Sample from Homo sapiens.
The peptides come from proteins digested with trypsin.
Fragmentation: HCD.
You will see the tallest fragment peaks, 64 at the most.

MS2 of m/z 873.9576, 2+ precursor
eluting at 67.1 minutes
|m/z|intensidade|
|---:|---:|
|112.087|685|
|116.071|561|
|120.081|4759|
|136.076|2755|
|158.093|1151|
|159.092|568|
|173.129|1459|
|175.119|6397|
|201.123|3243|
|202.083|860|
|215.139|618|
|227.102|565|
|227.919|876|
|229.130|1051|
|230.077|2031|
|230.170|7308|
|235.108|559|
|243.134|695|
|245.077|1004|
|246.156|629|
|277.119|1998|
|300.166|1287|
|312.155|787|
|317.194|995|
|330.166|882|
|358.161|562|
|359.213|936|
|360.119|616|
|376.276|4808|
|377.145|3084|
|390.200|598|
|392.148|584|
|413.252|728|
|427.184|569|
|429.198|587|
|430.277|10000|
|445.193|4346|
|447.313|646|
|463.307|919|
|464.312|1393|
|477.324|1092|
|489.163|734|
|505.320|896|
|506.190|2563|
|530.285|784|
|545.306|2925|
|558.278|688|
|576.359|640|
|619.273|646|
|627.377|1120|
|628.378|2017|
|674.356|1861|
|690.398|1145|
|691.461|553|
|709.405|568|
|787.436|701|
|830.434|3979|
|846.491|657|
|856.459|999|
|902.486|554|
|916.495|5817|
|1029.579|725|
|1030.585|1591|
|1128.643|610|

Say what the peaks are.
376.276 y1, 505.320 y2, 576.359 y3, 690.398 y4, 916.495 y6, 1029.579 y7, 1128.643 y8, 230.077 b2, 377.145 b3, 506.190 b4, 619.273 b5, 360.119 b3-NH3, 489.163 b4-NH3, 202.083 a2, 390.200 internal FEI, 392.148 internal DFE, 120.081 immonium F, 230.170 whole tag

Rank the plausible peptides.
NDFEIVLPENAEK(tmt) [0.99]

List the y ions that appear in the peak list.
y1, y2, y3, y4, y6, y7 and y8.

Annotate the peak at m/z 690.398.
The ion at m/z 690.398 is y4, corresponding to the last 4 residues (NAEK), charge 1+.